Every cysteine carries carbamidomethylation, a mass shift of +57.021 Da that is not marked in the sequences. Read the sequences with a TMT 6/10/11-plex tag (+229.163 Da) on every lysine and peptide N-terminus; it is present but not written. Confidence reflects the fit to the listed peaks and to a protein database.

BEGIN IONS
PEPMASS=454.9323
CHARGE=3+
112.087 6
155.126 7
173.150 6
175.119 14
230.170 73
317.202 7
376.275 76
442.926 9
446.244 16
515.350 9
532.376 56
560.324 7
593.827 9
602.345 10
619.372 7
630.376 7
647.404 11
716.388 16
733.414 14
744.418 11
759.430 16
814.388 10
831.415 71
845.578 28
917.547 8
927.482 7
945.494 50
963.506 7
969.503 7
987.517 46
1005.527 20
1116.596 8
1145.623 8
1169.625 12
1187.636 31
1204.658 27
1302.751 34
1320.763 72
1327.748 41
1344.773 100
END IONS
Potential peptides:
1. SERNDRK [firm, 99%]
Mods: only the fixed ones | Chemical formula: C50[13C]8H101N17[15N]2O18 | Theoretical neutral mass: 1361.7781 Da | Matched intensity: 45% | Cleavages seen: 6 of 6 | Taxon: Staphylococcus aureus
Annotation: y1 +K 376.275; y2 +R 532.376; y3 +D 647.404; y5 +RN 917.547; b1 +S 317.202; b2 +E 446.244; b3 +R 602.345; b4 +N 716.388; b5 +D 831.415; b6 +R 987.517; y2-NH3 515.350; y3-NH3 630.376; y4-NH3 744.418; b5-NH3 814.388; b6-H2O 969.503; immonium R-NH3 112.087; cleaved tag 230.170

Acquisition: The material is from Staphylococcus aureus. Conditions of this sample: tmt mix: ticagrelor doses and temperatures (2D thermal proteome profiling). Peptides were generated by digestion with trypsin. Instrument used: Q Exactive.